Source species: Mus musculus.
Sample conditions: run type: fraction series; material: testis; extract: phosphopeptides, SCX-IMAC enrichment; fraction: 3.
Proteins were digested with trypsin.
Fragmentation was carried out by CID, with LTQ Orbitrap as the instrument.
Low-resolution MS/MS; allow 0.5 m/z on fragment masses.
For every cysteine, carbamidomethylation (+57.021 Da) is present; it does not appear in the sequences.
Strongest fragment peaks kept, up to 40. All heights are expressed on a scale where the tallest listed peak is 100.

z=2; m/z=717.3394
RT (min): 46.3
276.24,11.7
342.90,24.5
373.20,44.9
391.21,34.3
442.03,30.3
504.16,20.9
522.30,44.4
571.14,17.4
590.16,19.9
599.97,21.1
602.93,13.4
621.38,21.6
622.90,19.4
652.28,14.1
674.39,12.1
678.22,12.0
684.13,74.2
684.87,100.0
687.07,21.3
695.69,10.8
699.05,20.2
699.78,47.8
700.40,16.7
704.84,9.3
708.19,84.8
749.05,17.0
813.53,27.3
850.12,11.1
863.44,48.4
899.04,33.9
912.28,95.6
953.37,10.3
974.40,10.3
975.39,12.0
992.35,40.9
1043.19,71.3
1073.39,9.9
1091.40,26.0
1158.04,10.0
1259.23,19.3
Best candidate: [+43.0058]-ADIVENQVMDTR
Conf.: 90%
Modifications: carbamylation on the N-terminus; Chemical formula: C57H96N18O23S; Calculated mass: 1432.6616 Da; Mass error: +1.8 ppm; Bond coverage: 10 of 11; Source protein: Glutathione S-transferase Mu 1 (Gstm1, P10649); Location: 97-108; Measured neutral mass: 1432.664 Da
Peaks accounted for:
276.24,11.7 [y2]
342.90,24.5 [b3]
373.20,44.9 [?]
391.21,34.3 [y3]
442.03,30.3 [b4]
504.16,20.9 [y4-18]
522.30,44.4 [y4]
571.14,17.4 [b5]
590.16,19.9 [?]
599.97,21.1 [?]
602.93,13.4 [y10^2]
621.38,21.6 [y5]
622.90,19.4 [?]
652.28,14.1 [?]
674.39,12.1 [?]
678.22,12.0 [?]
684.13,74.2 [?]
684.87,100.0 [?]
687.07,21.3 [?]
695.69,10.8 [?]
699.05,20.2 [?]
699.78,47.8 [?]
700.40,16.7 [?]
704.84,9.3 [?]
708.19,84.8 [precursor-18^2]
749.05,17.0 [y6]
813.53,27.3 [?]
850.12,11.1 [?]
863.44,48.4 [y7]
899.04,33.9 [?]
912.28,95.6 [b8]
953.37,10.3 [?]
974.40,10.3 [y8-18]
975.39,12.0 [y8-17]
992.35,40.9 [y8]
1043.19,71.3 [b9]
1073.39,9.9 [y9-18]
1091.40,26.0 [y9]
1158.04,10.0 [?]
1259.23,19.3 [b11]